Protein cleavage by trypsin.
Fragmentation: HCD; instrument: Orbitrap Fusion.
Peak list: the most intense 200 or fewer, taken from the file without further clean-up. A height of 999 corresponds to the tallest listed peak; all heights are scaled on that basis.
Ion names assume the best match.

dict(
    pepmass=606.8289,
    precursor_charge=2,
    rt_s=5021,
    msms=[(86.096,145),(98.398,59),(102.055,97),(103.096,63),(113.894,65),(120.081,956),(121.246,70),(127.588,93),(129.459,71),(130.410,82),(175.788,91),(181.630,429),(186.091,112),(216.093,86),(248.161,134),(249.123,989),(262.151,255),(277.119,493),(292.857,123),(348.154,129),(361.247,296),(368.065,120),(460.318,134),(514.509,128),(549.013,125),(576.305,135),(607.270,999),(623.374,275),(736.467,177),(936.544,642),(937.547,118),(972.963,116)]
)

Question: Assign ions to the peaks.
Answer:
248.161 → y2
361.247 → y3
460.318 → y4
623.374 → y5
736.467 → y6
936.544 → y8
277.119 → b2
348.154 → b3
249.123 → a2
86.096 → imm(L/I)
102.055 → imm(E)
120.081 → imm(F)
937.547 → y8 13C

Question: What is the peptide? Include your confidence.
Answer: FEAEIYVLTK
Probability: 0.99
Alternatives: none in contention

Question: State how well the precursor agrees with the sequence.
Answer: Calculated m/z 606.8292 implies an error of -0.4 ppm.

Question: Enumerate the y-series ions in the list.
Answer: y2, y3, y4, y5, y6 and y8.

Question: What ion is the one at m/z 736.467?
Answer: Ion: y6. m/z: 736.467. Corresponds to the last 6 residues (IYVLTK), charge 1+.